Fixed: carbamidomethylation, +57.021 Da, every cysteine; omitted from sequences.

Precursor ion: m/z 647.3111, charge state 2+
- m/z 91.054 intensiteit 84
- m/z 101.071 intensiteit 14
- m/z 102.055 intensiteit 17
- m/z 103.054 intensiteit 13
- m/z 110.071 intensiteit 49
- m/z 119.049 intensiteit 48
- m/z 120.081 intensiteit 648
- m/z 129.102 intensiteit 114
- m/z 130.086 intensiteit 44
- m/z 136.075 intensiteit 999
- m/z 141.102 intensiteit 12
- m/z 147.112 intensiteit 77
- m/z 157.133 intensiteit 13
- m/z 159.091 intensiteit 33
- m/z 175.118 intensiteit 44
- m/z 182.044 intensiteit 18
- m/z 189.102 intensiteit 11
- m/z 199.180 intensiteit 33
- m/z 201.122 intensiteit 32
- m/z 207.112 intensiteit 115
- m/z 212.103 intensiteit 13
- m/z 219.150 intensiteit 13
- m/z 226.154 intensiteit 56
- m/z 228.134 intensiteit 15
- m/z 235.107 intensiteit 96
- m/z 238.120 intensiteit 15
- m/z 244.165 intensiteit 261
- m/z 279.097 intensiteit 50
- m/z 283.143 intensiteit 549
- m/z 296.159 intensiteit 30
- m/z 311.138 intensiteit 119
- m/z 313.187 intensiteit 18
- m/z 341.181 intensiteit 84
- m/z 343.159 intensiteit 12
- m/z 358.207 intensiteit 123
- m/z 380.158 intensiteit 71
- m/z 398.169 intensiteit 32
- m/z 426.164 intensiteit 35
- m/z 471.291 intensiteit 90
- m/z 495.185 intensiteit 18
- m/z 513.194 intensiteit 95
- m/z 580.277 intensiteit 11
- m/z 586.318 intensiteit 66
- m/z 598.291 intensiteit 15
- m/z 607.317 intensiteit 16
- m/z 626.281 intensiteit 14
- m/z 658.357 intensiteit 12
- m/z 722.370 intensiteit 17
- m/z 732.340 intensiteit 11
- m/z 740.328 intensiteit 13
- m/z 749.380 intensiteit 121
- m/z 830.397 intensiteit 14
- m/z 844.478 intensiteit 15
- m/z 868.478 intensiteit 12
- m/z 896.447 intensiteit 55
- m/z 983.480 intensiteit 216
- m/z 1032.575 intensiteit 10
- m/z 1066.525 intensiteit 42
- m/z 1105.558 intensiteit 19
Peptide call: YFSFYDLNPK
Assignment confidence: 0.99
Modified residues: none
Mass error: -0.1 ppm
Share of listed intensity explained: 85%
Bonds covered: 8 of 9
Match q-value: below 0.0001
Taxon: Mytilus edulis
Measured neutral mass: 1292.608 Da
Residues whose order the peaks leave open: Y1-F2
Explained peaks:
- m/z 91.054 intensiteit 84 (?)
- m/z 101.071 intensiteit 14 (?)
- m/z 102.055 intensiteit 17 (?)
- m/z 103.054 intensiteit 13 (?)
- m/z 110.071 intensiteit 49 (?)
- m/z 119.049 intensiteit 48 (?)
- m/z 120.081 intensiteit 648 (immonium F)
- m/z 129.102 intensiteit 114 (y1-18)
- m/z 130.086 intensiteit 44 (y1-17)
- m/z 136.075 intensiteit 999 (immonium Y)
- m/z 141.102 intensiteit 12 (?)
- m/z 147.112 intensiteit 77 (y1)
- m/z 157.133 intensiteit 13 (?)
- m/z 159.091 intensiteit 33 (?)
- m/z 175.118 intensiteit 44 (?)
- m/z 182.044 intensiteit 18 (?)
- m/z 189.102 intensiteit 11 (?)
- m/z 199.180 intensiteit 33 (?)
- m/z 201.122 intensiteit 32 (?)
- m/z 207.112 intensiteit 115 (internal-FS-28)
- m/z 212.103 intensiteit 13 (internal-NP)
- m/z 219.150 intensiteit 13 (?)
- m/z 226.154 intensiteit 56 (y2-18)
- m/z 228.134 intensiteit 15 (internal-LN)
- m/z 235.107 intensiteit 96 (internal-FS)
- m/z 238.120 intensiteit 15 (?)
- m/z 244.165 intensiteit 261 (y2)
- m/z 279.097 intensiteit 50 (internal-YD)
- m/z 283.143 intensiteit 549 (a2)
- m/z 296.159 intensiteit 30 (?)
- m/z 311.138 intensiteit 119 (b2)
- m/z 313.187 intensiteit 18 (?)
- m/z 341.181 intensiteit 84 (y3-17)
- m/z 343.159 intensiteit 12 (internal-DLN)
- m/z 358.207 intensiteit 123 (y3)
- m/z 380.158 intensiteit 71 (b3-18)
- m/z 398.169 intensiteit 32 (b3)
- m/z 426.164 intensiteit 35 (internal-FYD)
- m/z 471.291 intensiteit 90 (y4)
- m/z 495.185 intensiteit 18 (?)
- m/z 513.194 intensiteit 95 (internal-SFYD)
- m/z 580.277 intensiteit 11 (?)
- m/z 586.318 intensiteit 66 (y5)
- m/z 598.291 intensiteit 15 (?)
- m/z 607.317 intensiteit 16 (?)
- m/z 626.281 intensiteit 14 (?)
- m/z 658.357 intensiteit 12 (?)
- m/z 722.370 intensiteit 17 (?)
- m/z 732.340 intensiteit 11 (?)
- m/z 740.328 intensiteit 13 (?)
- m/z 749.380 intensiteit 121 (y6)
- m/z 830.397 intensiteit 14 (?)
- m/z 844.478 intensiteit 15 (?)
- m/z 868.478 intensiteit 12 (?)
- m/z 896.447 intensiteit 55 (y7)
- m/z 983.480 intensiteit 216 (y8)
- m/z 1032.575 intensiteit 10 (?)
- m/z 1066.525 intensiteit 42 (?)
- m/z 1105.558 intensiteit 19 (?)

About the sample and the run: organism=Mytilus edulis. Sample conditions: material: digestive gland mitochondria; extract: phosphoprotein enrichment; treatment: normoxic control. Enzyme used for proteolysis: trypsin. The mass spectrometer was Q Exactive.